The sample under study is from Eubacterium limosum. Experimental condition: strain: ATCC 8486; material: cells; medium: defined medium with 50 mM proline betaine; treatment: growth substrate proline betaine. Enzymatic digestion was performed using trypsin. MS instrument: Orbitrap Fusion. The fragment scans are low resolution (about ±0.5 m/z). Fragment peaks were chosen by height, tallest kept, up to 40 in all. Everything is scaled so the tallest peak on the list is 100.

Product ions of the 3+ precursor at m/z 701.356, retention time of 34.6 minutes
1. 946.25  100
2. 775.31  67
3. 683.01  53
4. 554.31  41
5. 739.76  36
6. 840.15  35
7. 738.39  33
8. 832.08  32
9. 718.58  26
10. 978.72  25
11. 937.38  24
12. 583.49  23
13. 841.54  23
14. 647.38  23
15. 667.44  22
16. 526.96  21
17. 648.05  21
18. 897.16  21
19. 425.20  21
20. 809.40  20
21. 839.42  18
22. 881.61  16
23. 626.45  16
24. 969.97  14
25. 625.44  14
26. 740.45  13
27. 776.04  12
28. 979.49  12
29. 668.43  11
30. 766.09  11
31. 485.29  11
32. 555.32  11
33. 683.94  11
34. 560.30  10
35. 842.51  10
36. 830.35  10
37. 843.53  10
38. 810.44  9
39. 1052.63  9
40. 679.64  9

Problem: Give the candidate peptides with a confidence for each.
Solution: IHC[+57.0215]SVLAAEAIQAAIEDYK
P(correct): 99%

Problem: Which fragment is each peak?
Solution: 425.20 y3 | 554.31 y4 | 667.44 y5 | 738.39 y6 | 809.40 y7 | 937.38 y8 | 1052.63 b10 | 526.96 b10^2+ | 583.49 b11^2+ | 647.38 b12^2+ | 683.01 b13^2+ | 718.58 b14^2+ | 775.31 b15^2+ | 839.42 b16^2+ | 897.16 b17^2+ | 978.72 b18^2+ | 766.09 b15-H2O^2+ | 555.32 y4 iso1 | 668.43 y5 iso1 | 810.44 y7 iso1

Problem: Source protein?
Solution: Iron-sulfur cluster assembly scaffold protein NifU (B2M23_07705, A0AAC9QTJ5), residues 103 to 121 (not unique: other genes encoding it, 2).

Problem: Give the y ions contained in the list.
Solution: y3, y4, y5, y6, y7 and y8.

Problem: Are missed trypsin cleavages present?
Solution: No missed sites.

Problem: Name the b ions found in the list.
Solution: b10, b11, b12, b13, b14, b15, b16, b17 and b18.